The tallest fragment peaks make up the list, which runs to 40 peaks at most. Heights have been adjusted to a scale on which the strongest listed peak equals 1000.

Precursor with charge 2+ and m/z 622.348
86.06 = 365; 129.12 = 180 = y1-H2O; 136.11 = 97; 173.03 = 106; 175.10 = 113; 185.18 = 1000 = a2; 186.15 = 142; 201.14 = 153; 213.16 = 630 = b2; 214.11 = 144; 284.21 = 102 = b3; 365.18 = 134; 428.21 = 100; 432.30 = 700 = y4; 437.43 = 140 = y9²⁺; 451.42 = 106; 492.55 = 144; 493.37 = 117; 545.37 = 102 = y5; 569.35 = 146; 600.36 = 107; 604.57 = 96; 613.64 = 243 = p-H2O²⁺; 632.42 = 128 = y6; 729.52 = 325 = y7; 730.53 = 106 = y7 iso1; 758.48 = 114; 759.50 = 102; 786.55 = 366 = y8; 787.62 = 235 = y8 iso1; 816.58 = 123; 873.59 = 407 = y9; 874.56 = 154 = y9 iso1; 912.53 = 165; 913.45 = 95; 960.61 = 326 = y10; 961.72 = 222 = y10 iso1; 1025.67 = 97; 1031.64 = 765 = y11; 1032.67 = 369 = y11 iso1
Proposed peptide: LVASSGPSLPSTK
Assignment confidence: 0.99
Not ruled out: none
Modified residues: none
Intensity explained: 70%
Cleavages seen: 8 of 12
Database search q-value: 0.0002
Protein match: Uncharacterized protein (TGME49_224700, S8F0H4)
Species: Toxoplasma gondii
Order not fixed by the main ion series: L1-V2, P10-K13

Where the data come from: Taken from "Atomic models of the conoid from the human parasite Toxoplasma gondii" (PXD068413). The analysed material came from Toxoplasma gondii. The proteins had been digested by trypsin. Source instrument: Orbitrap Eclipse. Fragment masses are of low resolution, good to about 0.5 m/z.